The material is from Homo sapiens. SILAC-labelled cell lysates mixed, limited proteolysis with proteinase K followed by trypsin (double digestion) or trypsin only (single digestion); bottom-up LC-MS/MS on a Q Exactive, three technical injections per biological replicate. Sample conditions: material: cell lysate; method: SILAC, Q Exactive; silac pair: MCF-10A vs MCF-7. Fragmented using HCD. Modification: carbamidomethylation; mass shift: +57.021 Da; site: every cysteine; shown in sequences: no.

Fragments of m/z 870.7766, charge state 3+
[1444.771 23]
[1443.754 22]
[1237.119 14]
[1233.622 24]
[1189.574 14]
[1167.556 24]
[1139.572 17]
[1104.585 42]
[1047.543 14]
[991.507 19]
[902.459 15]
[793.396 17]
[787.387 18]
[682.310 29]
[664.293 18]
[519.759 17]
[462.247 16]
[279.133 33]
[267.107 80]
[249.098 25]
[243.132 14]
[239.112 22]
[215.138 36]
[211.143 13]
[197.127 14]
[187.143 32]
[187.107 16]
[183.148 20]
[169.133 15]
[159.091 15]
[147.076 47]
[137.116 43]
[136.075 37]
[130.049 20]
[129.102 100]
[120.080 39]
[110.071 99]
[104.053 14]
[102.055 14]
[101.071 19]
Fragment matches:
1104.59	y10
1233.62	y11
1443.75	y13
1237.12	y23++
267.11	b2
682.31	b7
462.25	b9++
519.76	b10++
1167.56	b11
1189.57	b22++
102.06	y1-H2O
215.14	y2-H2O
249.10	b2-H2O
664.29	b7-H2O
239.11	a2
183.15	int(PL-CO)
211.14	int(PL)
243.13	int(LE)
110.07	immonium H
Top hit: HESGASIKIDEPLEGSEDRIITIT
Probability: 90%
Modifications: none
Chemical formula: C111H184N30O42
Monoisotopic mass: 2609.3184 Da
Precursor error: -4.0 ppm
Share of listed intensity explained: 49%
Source protein: Heterogeneous nuclear ribonucleoprotein K (HNRNPK, P61978)
Residues: 415-438
Taxon: Homo sapiens
Observed mass: 2609.308 Da
Residues whose order the peaks leave open: S3-I7, K8-I9, P12-L13, G15-T22, I23-T24